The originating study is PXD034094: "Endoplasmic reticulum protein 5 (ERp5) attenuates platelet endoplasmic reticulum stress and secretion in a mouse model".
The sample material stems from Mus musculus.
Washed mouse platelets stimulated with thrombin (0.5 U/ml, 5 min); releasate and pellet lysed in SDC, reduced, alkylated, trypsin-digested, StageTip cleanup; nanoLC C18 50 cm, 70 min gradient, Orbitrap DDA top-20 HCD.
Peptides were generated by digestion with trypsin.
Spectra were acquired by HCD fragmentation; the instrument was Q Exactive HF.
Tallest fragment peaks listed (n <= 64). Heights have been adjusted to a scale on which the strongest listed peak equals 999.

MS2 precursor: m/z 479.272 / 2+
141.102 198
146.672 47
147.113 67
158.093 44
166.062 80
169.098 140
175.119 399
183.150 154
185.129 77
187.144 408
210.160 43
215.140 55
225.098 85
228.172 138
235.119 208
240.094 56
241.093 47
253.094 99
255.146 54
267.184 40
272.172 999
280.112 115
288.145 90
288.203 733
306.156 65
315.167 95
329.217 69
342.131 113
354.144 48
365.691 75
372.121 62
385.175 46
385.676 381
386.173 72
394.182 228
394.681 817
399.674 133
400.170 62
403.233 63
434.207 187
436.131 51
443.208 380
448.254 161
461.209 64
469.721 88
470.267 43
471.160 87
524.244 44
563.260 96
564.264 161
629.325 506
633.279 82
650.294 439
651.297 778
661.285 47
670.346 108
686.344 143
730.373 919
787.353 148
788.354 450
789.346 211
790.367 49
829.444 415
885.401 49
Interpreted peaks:
y1 175.12
y2 288.20
y3 403.23
y5 629.33
y5^2 315.17
y6 730.37
y6^2 365.69
y7 829.44
b2 228.17
b3 329.22
b6 670.35
y1-17 158.09
b2-18 210.16
precursor-18^2 470.27
internal PED 342.13
Possible peptides:
1. KVTPEDLR	very high, 99%
Modified residues: none; Monoisotopic mass: 956.5291 Da; Intensity explained: 30%; Cleavages seen: 6 of 7; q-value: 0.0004; Residues the ladder does not order: P4-E5